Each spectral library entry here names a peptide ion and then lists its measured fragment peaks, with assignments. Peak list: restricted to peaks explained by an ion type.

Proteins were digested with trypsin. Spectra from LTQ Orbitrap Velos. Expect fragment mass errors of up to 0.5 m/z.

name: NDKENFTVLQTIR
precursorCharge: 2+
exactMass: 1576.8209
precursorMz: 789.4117
mzs: [675.10, 780.76, 830.55, 1091.66, 630.46, 1220.69, 1092.68, 831.54, 729.54, 1221.65, 977.61, 517.36, 732.55, 748.42, 469.25, 487.27, 631.46, 730.49, 978.58, 389.29, 948.46, 949.48, 1061.52, 601.34, 931.50, 1189.61, 518.33, 340.19, 584.31, 930.50, 1062.63, 358.22, 1203.63]
intensities: [100, 94, 79, 75, 74, 60, 51, 44, 43, 42, 39, 36, 29, 29, 28, 25, 23, 23, 22, 20, 20, 13, 13, 13, 11, 11, 10, 9, 9, 8, 8, 7, 7]
ion: ["y11^2", "prec-H2O^2", "y7", "y9", "y5", "y10", "y9+i", "y7+i", "y6", "y10+i", "y8", "y4", "y12^2", "b6", "b4-H2O", "b4", "y5+i", "y6+i", "y8+i", "y3", "b8", "b8+i", "b9", "b5", "b8-NH3", "b10", "y4+i", "b3-H2O", "b5-NH3", "b8-H2O", "b9+i", "b3", "y10-NH3"]
Assignment confidence: 99%

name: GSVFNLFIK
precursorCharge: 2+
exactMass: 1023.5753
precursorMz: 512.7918
mzs: [781.42, 440.80, 503.87, 634.37, 878.35, 782.41, 226.14, 407.25, 880.44, 391.13, 520.26, 601.32, 748.32, 861.36, 618.29, 260.17, 484.35, 860.39, 635.40, 765.38, 879.39, 244.12, 488.15, 617.35, 881.41, 749.33, 862.35]
intensities: [100, 59, 59, 36, 26, 20, 20, 18, 13, 12, 11, 10, 10, 10, 9, 9, 9, 7, 7, 7, 6, 6, 6, 4, 4, 3, 3]
ion: ["y6", "y7^2", "prec-H2O^2", "y5", "b8", "y6+i", "b3-H2O", "y3", "y7", "b4", "y4", "b6-NH3", "b7-NH3", "b8-NH3", "b6", "y2", "y8^2", "b8-H2O", "y5+i", "b7", "b8+i", "b3", "b5-NH3", "y5-NH3", "y7+i", "b7-NH3+i", "b8-NH3+i"]
Assignment confidence: 99%